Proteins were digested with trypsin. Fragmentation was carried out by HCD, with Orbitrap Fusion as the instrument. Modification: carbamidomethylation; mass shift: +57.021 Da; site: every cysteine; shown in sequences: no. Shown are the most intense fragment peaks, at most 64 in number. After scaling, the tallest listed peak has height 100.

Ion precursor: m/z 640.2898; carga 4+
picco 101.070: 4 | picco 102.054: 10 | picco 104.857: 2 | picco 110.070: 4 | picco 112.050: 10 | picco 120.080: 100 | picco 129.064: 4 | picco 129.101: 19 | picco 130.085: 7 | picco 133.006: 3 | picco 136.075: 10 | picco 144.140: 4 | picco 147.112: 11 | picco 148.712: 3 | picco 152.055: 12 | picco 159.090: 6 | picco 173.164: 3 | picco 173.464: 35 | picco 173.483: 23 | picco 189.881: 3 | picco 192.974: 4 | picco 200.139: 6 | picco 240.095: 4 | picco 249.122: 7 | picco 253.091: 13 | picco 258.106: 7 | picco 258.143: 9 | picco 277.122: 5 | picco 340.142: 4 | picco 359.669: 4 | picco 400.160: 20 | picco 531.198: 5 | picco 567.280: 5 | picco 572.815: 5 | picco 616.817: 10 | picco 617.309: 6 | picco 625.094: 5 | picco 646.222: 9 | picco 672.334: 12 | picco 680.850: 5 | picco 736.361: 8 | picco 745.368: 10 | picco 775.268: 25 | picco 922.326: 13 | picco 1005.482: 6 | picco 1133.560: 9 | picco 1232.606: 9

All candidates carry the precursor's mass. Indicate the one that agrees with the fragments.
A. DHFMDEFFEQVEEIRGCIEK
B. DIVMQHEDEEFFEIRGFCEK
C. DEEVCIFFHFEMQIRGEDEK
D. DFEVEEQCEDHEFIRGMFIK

Answer: A

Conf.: almost certain
Assignments: 147.112 (y1), 1133.560 (y9), 567.280 (y9++), 1232.606 (y10), 616.817 (y10++), 680.850 (y11++), 745.368 (y12++), 253.091 (b2), 400.160 (b3), 531.198 (b4), 646.222 (b5), 775.268 (b6), 922.326 (b7), 129.101 (y1-H2O), 130.085 (y1-NH3), 258.143 (y2-H2O), 672.334 (y11-NH3++), 736.361 (y12-H2O++), 240.095 (int EQ-H2O), 258.106 (int EQ), 101.070 (Imm-Q), 102.054 (Imm-E), 110.070 (Imm-H), 120.080 (Imm-F)